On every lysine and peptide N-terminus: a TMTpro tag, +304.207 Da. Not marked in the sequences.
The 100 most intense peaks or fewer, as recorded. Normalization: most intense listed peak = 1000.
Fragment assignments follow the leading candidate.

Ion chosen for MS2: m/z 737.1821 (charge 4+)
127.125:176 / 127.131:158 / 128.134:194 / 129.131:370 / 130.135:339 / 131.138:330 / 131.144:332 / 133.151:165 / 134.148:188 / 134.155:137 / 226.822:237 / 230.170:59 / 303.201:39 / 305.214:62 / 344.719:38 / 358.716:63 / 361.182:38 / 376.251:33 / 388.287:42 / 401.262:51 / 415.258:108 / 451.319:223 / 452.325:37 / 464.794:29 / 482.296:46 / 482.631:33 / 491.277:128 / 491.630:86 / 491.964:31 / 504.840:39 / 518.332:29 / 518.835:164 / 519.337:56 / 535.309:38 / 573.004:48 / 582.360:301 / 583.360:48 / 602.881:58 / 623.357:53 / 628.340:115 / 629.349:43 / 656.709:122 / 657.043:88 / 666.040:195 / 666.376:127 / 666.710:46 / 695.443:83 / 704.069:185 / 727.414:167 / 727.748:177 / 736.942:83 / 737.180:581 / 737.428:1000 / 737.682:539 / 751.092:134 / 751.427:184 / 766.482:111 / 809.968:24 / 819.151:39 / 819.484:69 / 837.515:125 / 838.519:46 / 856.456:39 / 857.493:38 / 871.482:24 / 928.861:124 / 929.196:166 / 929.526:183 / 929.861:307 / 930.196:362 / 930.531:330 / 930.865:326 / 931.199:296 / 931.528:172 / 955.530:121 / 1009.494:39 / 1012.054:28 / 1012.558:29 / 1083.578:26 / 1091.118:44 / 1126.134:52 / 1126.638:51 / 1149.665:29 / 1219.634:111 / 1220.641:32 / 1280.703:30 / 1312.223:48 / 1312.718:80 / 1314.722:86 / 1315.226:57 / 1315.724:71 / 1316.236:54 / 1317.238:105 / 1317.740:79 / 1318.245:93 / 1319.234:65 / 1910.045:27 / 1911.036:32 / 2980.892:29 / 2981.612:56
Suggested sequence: none found
Observed mass: 2944.699 Da

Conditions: The protease here was trypsin. The mass spectrometer was Orbitrap Fusion Lumos.